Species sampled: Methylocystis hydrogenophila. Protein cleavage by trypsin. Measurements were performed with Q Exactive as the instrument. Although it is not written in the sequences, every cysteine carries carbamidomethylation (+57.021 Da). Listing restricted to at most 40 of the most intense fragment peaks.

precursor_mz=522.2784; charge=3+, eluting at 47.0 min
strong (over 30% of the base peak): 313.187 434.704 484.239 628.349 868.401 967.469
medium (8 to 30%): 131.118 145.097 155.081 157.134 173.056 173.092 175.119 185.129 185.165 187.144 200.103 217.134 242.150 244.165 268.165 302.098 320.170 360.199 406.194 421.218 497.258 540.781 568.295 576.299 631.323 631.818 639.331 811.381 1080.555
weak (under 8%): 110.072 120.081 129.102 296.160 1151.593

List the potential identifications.
ATIQALVGGDAAHNAR (99%)

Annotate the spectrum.
110.072 [imm(H)] | 145.097 [a2] | 155.081 [b2-18] | 157.134 [internal-AL-28] | 173.056 [internal-GD] | 173.092 [b2] | 175.119 [y1] | 185.129 [internal-AL] | 200.103 [internal-QA] | 242.150 [internal-IQ] | 268.165 [b3-18] | 313.187 [internal-IQA] | 320.170 [y6^2] | 360.199 [y3] | 406.194 [y8^2] | 434.704 [y9^2] | 484.239 [y10^2] | 497.258 [y4] | 540.781 [y11^2] | 568.295 [y5] | 576.299 [y12^2] | 631.323 [y13-18^2] | 631.818 [y13-17^2] | 639.331 [y6] | 811.381 [y8] | 868.401 [y9] | 967.469 [y10] | 1080.555 [y11] | 1151.593 [y12]

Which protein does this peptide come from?
Anthranilate phosphoribosyltransferase (trpD, A0A3G8M4G3, Methylocystis rosea), residues 260 to 275.